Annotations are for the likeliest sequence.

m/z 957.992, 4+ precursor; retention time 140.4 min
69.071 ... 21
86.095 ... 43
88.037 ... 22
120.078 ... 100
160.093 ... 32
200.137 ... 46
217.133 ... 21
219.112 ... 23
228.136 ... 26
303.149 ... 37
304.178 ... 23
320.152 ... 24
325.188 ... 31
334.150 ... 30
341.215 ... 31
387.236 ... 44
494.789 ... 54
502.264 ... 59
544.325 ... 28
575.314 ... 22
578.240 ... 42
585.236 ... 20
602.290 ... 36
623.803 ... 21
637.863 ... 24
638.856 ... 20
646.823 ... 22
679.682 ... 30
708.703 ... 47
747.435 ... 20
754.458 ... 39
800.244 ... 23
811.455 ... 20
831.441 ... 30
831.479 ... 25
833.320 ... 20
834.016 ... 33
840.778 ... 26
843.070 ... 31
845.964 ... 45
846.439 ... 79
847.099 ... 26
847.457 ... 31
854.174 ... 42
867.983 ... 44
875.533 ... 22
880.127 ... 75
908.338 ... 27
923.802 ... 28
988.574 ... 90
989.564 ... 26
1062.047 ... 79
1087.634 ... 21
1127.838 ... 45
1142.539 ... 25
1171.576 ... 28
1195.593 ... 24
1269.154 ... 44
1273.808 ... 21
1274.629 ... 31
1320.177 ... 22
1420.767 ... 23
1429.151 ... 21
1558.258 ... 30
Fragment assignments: y8 at 754.458, y10 +PH at 988.574, y10²⁺ at 494.789, y11 +V at 1087.634, y11²⁺ at 544.325, y13 +FW at 1420.767, y16²⁺ +NSL at 867.983, y19²⁺ +SDW at 1062.047, y23²⁺ at 1269.154, y23³⁺ at 846.439, y24³⁺ +T at 880.127, b2 +NI at 228.136, b3 +L at 341.215, b5 +TC[Carbamidomethyl] at 602.290, b11-H2O at 1274.629, a2 at 200.137, internal AF at 219.112, internal PFGIS at 502.264, immonium L/I at 86.095, immonium F at 120.078
Likeliest peptide: NILTC[Carbamidomethyl]LEEAFTPFGISDWNSLFWVPHPGGAAILR
Chance of being right: 90%
Modifications: carbamidomethylation on C5 | Chemical formula: C179H262N44O48S | Intensity explained: 44% | Cleavages seen: 11 of 33 | Protein match: Stilbene synthase 6 (STS6, A0A1B2LQT2) | Neutral mass: 3827.939 Da | Order not shown by the fragments: N1-I2, T4-C5, L6-F10, P12-I15, S16-W18, N19-L21, F22-W23, P25-H26, P27-R34

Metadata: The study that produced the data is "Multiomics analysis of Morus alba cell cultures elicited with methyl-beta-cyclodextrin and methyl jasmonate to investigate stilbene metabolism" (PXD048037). Material from Morus alba was analysed. Recorded for this sample: material: suspension culture cells; extract: total protein, phenol extraction, tryptic digest; time: 72 h. enzyme=trypsin. Instrument and fragmentation method: 6550 iFunnel Q-TOF LC/MS, CID.